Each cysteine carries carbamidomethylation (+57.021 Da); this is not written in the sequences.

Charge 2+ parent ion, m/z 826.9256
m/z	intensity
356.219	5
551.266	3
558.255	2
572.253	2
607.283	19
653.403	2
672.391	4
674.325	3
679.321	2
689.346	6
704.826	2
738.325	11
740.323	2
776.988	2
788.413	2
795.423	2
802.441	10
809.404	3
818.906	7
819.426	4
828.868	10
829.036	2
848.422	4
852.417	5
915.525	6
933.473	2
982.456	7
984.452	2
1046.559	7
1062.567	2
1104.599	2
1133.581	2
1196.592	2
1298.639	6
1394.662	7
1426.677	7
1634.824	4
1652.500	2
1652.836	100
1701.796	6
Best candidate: IIETK[+86.0368]MLMGEVM[+15.9949]R
Est. probability: 90%
Alternatives: none found
Formula: C70H125N17O22S3
Calculated monoisotopic mass: 1651.8347 Da
Matched intensity: 63%
Bond coverage: 7 of 12
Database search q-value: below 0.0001
From protein: V-type proton ATPase subunit D (Atp6v1d, P57746)
Location: 51-63
Measured neutral mass: 1651.837 Da
Stretches of unproven order: G9-R13
Fragment assignments:
356.219	5	b3
551.266	3	?
558.255	2	?
572.253	2	?
607.283	19	y5
653.403	2	?
672.391	4	?
674.325	3	?
679.321	2	?
689.346	6	?
704.826	2	?
738.325	11	y6
740.323	2	?
776.988	2	?
788.413	2	?
795.423	2	?
802.441	10	b6
809.404	3	?
818.906	7	?
819.426	4	?
828.868	10	?
829.036	2	?
848.422	4	?
852.417	5	?
915.525	6	b7
933.473	2	?
982.456	7	y8
984.452	2	?
1046.559	7	b8
1062.567	2	?
1104.599	2	?
1133.581	2	?
1196.592	2	y9
1298.639	6	?
1394.662	7	?
1426.677	7	y11
1634.824	4	?
1652.500	2	?
1652.836	100	parent
1701.796	6	?

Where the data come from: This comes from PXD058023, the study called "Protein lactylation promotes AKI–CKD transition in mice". The sample originates from Mus musculus. Sample conditions: material: kidney. Digestion: trypsin. The spectra were recorded on timsTOF Pro. The software merged each recognised isotope cluster into one peak at charge 1.